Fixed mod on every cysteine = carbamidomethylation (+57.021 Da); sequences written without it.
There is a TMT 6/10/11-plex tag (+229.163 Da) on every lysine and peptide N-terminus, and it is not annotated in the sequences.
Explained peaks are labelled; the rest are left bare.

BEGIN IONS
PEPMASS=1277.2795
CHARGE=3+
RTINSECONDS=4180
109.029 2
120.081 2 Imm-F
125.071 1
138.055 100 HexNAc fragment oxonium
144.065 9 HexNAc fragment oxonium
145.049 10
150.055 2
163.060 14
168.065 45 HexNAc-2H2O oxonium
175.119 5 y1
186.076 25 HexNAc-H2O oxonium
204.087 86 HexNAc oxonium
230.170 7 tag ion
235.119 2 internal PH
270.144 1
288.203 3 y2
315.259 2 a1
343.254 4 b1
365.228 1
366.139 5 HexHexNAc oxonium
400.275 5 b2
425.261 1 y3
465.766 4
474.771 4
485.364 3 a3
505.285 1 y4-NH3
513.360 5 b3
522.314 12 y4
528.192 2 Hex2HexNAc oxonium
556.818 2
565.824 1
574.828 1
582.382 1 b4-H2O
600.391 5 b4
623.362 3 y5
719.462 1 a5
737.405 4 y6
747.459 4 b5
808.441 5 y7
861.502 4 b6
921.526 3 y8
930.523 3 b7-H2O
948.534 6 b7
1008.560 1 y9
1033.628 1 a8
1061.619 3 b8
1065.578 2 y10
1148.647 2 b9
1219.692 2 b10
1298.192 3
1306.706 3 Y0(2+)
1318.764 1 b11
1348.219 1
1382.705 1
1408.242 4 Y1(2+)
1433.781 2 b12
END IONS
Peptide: LGLSFNSISAVDN[Glycan:HexNAc2Hex5]GSLANTPHLR selected as M+1 (prob. 90%)
Formula: C157[13C]4H263N34[15N]O71 | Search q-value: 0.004 | Source protein: Decorin (DCN, P07585) | Residues: 250-272 | Residues whose order the peaks leave open: none

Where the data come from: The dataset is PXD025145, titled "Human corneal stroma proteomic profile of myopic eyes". Organism: Homo sapiens. Experimental condition: run type: fraction series; material: corneal stroma tissue (surgical lenticule); clinical group: myopia; tmt channels: low myopia (3 pools) and high myopia (3 pools); fraction: fraction 14. The peptides result from digestion with trypsin. The measurements used Q Exactive as the mass spectrometer and HCD for fragmentation.